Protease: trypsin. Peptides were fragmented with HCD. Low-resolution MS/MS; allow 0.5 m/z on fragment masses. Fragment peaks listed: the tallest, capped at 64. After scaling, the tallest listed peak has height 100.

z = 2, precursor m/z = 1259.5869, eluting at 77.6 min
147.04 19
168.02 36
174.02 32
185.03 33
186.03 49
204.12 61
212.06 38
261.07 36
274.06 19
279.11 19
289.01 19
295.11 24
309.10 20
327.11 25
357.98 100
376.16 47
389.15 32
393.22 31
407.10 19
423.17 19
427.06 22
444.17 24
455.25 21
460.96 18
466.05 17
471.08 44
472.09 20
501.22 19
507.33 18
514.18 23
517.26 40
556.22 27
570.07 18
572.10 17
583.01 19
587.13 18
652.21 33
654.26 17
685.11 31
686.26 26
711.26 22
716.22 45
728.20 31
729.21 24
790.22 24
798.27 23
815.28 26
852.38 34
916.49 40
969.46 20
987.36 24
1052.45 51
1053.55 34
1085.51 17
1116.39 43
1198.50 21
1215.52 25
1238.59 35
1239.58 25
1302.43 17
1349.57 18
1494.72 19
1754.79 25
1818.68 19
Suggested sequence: (+42.01)-MDSLPNPYQQSVSLTVC(+57.02)YM(+15.99)VK (99%)
Theoretical neutral mass: 2517.1590 Da
Share of listed intensity explained: 36%
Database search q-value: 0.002
Precursor neutral mass: 2517.159 Da
Fragment ions: 147.04 [y1], 174.02 [b1], 261.07 [a2], 289.01 [b2], 357.98 [b3-H2O], 376.16 [b3], 393.22 [y3], 471.08 [b4-H2O], 556.22 [y4], 652.21 [y11 2+], 716.22 [y5], 798.27 [y6-NH3], 815.28 [y6], 916.49 [y7], 1116.39 [y9], 1198.50 [b10-H2O or y10-NH3], 1215.52 [y10], 1302.43 [y11], 1818.68 [y15]